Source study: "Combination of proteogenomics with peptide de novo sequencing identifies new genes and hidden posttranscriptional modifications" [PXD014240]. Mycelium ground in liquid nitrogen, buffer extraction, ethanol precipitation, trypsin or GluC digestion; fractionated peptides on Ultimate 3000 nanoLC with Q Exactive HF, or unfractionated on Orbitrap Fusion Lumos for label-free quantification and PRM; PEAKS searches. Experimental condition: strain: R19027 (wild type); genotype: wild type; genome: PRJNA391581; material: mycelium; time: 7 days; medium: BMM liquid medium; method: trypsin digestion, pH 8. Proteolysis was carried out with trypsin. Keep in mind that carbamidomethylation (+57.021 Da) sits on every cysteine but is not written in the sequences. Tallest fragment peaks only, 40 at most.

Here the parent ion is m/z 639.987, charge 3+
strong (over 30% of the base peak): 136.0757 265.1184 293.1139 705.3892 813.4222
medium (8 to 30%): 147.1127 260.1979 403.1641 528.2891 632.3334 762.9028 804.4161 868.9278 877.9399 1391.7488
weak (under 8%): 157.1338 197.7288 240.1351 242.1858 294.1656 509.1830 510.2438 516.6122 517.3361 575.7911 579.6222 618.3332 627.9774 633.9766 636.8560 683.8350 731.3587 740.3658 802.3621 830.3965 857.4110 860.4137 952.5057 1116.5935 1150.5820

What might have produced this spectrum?
1. YETN[+0.9840]HRPEMNKGTVIK (99%)

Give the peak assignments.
[(147.1127, "y(1) +K"), (260.1979, "y(2) +I"), (517.3361, "y(5) +GTV"), (1116.5935, "y(10)"), (636.8560, "y(11)^2+ +R"), (705.3892, "y(12)^2+ +H"), (762.9028, "y(13)^2+ +N[+0.9840]"), (813.4222, "y(14)^2+ +T"), (877.9399, "y(15)^2+ +E"), (293.1139, "b(2) +YE"), (509.1830, "b(4) +TN[+0.9840]"), (802.3621, "b(6) +HR"), (242.1858, "y(2)-18"), (1391.7488, "y(12)-18"), (804.4161, "y(14)-18^2+"), (868.9278, "y(15)-18^2+"), (265.1184, "a(2)"), (633.9766, "precursor-18^3+"), (294.1656, "HR internal"), (510.2438, "TN[+0.9840]HR internal"), (136.0757, "imm(Y)")]

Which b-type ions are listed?
b2, b4 and b6.